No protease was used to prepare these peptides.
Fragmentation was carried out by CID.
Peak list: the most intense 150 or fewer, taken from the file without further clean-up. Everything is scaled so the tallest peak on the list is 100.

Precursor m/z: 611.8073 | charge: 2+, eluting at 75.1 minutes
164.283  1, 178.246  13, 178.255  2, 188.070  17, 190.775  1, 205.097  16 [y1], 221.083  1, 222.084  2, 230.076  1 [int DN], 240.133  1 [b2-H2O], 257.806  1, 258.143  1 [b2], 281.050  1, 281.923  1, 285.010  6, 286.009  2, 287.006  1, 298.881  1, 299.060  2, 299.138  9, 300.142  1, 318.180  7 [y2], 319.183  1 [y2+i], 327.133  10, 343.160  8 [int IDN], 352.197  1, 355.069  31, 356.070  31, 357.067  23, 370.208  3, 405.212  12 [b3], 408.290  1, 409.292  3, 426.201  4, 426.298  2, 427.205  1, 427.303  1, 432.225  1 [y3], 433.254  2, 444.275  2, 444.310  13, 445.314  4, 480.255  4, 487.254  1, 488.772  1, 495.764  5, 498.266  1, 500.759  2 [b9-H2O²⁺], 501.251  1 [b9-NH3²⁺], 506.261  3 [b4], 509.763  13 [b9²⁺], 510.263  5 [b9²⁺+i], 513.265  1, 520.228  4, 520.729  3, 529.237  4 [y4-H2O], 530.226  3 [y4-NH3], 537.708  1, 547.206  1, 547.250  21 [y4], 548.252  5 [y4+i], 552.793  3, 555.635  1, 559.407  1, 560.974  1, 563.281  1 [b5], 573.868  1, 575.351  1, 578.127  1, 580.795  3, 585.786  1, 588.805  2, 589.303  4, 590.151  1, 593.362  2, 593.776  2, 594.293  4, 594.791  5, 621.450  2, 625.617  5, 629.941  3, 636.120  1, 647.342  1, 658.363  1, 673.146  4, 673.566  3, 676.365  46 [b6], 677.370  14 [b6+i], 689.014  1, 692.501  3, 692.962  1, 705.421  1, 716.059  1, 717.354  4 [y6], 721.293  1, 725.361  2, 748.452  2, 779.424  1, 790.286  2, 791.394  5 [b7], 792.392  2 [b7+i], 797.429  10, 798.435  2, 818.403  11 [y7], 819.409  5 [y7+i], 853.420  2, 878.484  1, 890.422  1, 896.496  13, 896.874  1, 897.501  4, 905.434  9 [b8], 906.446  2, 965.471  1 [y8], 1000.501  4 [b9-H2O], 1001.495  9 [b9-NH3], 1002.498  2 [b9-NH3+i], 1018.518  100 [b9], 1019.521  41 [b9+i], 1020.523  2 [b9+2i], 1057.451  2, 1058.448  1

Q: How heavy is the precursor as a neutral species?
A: The neutral mass is 1221.600 Da, from (m/z − 1.00728) × 2.

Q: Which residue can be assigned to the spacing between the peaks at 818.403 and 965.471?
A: Gap of 147.068 observed, consistent with residue mass 147.068 for phenylalanine (F).

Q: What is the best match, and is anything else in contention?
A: KEFTGIDNLW [99%]
Looks chimeric with: YYVWLQHTL/2 at m/z 611.82, with b2 327.133, y3 370.208, b3 426.201, y4 498.266, b5 725.361, y6 797.429, b6 853.420, y7 896.496